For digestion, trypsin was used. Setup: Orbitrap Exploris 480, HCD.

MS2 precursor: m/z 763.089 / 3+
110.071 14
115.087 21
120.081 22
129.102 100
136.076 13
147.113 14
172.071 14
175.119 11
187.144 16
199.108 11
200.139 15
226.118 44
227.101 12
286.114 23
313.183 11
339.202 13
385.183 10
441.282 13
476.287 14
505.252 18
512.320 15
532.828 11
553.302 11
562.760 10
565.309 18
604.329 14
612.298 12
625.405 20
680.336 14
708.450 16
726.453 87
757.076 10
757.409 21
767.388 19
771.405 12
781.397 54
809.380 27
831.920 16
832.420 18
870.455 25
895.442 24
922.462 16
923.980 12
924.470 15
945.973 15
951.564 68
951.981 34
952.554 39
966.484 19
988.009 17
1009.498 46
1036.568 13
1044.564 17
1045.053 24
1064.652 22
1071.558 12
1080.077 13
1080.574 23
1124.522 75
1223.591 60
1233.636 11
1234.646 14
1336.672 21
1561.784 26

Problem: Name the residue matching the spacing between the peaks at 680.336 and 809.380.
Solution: Between the peaks lies a gap of 129.044, matching glutamate (E), for which the residue mass is 129.043.

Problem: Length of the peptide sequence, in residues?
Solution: Residues: 21.

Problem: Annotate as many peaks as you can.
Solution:
120.08 imm(F)
129.10 y1-H2O
147.11 y1
199.11 int. TP
200.14 b2
226.12 int. PQ
339.20 int. PQI
441.28 b5
476.29 b10++
505.25 y8++
512.32 b6
532.83 b11++
553.30 int. PQIVD
562.76 y9++
565.31 y4
612.30 y10++
625.41 b7
680.34 y5
726.45 b8
757.08 prec-H2O+++
757.41 prec-NH3+++
781.40 y13++
809.38 y6
831.92 y14++
832.42 y14++ iso1
922.46 y7
923.98 y16++
951.56 b10
988.01 y18++
1009.50 y8
1044.56 y19++
1064.65 b11
1071.56 y20-NH3++
1080.08 y20++
1080.57 y20++ iso1
1124.52 y9
1223.59 y10
1336.67 y11
1561.78 y13

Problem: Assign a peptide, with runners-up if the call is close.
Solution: KALGAALTPQIVDSLEDRFDK
P(correct): 90%
Runners-up: nothing close
Likely also present: NGNVYPTHGLGPIAQYMNLAR, charge 3, m/z 762.72; its peaks: b2 172.07, y1 175.12, b3 286.11, b4 385.18, y6 767.39, y7 895.44, y8 966.48, y11 1233.64